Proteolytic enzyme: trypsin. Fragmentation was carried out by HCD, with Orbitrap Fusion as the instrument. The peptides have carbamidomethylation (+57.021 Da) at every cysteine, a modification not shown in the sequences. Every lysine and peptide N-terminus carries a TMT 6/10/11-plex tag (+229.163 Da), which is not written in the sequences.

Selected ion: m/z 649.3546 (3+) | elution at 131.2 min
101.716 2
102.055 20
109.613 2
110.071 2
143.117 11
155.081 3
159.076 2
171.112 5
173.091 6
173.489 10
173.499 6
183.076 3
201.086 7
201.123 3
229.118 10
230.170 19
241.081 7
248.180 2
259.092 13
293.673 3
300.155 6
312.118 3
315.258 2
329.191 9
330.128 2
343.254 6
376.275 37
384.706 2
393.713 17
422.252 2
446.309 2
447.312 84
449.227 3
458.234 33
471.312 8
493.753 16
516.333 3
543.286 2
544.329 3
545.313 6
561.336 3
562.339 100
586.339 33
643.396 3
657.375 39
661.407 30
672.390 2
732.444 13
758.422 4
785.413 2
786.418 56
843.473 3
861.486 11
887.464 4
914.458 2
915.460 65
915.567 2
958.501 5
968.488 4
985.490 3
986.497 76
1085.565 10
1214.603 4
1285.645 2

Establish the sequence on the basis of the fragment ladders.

The precursor at m/z 649.3546 with charge 3+ has a neutral mass of 1945.042 Da.

y ladder as read from the C-terminus, with water plus a proton (19.018) as the base:
y1 376.275: +357.257 = K(+229.16)
y2 447.312: +71.037 = A
y3 562.339: +115.027 = possibly D
y4 661.407: +99.068 = V
y5 732.444: +71.037 = A
y6 861.486: +129.042 = E
Remaining mass between the last y ion and MH+: 1084.56 = residues left unassigned

b ladder (N-terminus first), start = proton (1.007):
b1 343.254: +342.247 = L/I with the terminal +229.16
b2 471.312: +128.058 = Q
b3 586.339: +115.027 = D
b4 657.375: +71.036 = A
b5 786.418: +129.043 = E
b6 915.460: +129.042 = E
b7 986.497: +71.037 = A
b8 1085.565: +99.068 = V
b9 1214.603: +129.038 = E
b10 1285.645: +71.042 = A

From these steps alone: LQDAEEAVEAV[gap 115.027]AK. I and L are not distinguished.

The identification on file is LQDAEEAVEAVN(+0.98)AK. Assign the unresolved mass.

115.027 Da is N(+0.98), whose residues add up to 115.027.
Calculated mass 1945.041 Da; observed 1945.042 Da.

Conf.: 99%
Assigned peaks: E immonium = 102.055, int AV-CO = 143.117, int AV = 171.112, int AE-CO = 173.091, int AE-H2O = 183.076, int AE = 201.086, int VE-CO = 201.123, int VE = 229.118, whole tag = 230.170, int EE-H2O = 241.081, int EE = 259.092, int EAV = 300.155, int AEE-H2O = 312.118, a1 = 315.258, int AEE = 330.128, b1 = 343.254, y1 = 376.275, y2 = 447.312, b2 = 471.312, y3-H2O = 544.329, y3-NH3 = 545.313, y3 = 562.339, b3 = 586.339, y4-H2O = 643.396, b4 = 657.375, y4 = 661.407, y5 = 732.444, a5 = 758.422, b5 = 786.418, y6-H2O = 843.473, y6 = 861.486, a6 = 887.464, b6 = 915.460, a7 = 958.501, b7-H2O = 968.488, b7 = 986.497, b8 = 1085.565, b9 = 1214.603, b10 = 1285.645